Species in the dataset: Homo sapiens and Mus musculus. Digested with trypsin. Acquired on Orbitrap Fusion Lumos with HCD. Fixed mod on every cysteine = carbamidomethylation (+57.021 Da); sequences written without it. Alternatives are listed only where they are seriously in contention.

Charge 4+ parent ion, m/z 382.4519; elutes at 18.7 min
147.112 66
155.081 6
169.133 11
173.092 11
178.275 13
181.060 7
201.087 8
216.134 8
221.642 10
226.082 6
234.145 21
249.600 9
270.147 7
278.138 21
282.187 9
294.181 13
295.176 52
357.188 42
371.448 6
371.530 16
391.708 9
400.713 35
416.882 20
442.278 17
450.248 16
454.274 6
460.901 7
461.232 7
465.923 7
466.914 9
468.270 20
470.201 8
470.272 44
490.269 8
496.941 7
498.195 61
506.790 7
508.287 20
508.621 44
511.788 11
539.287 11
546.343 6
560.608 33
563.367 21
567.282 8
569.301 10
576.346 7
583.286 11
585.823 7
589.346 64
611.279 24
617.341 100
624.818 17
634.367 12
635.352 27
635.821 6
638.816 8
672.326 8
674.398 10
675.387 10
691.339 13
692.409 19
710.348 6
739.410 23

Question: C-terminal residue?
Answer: Lysine (K).

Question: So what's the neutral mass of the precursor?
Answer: The expression (m/z − 1.00728) × 4 evaluates to 1525.778 Da.

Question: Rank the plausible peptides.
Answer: QDDRLVLRCHSK
Probability correct: 99%

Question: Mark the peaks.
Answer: y1 147.112, y2-H2O 216.134, b2-H2O 226.082, y2 234.145, b4-NH3++ 249.600, y6-H2O++ 391.708, y6++ 400.713, y7++ 450.248, b11+++ 460.901, b11+++ M+1 461.232, y11+++ 466.914, b8-NH3++ 490.269, b4-NH3 498.195, y8++ 506.790, LRCH internal 567.282, b5-NH3 611.279, b10-NH3++ 638.816, b6-NH3 710.348

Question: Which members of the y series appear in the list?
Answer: y1, y2, y6, y7, y8 and y11.

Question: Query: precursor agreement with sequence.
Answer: The calculated m/z comes out at 382.4519, for an error of +0.1 ppm.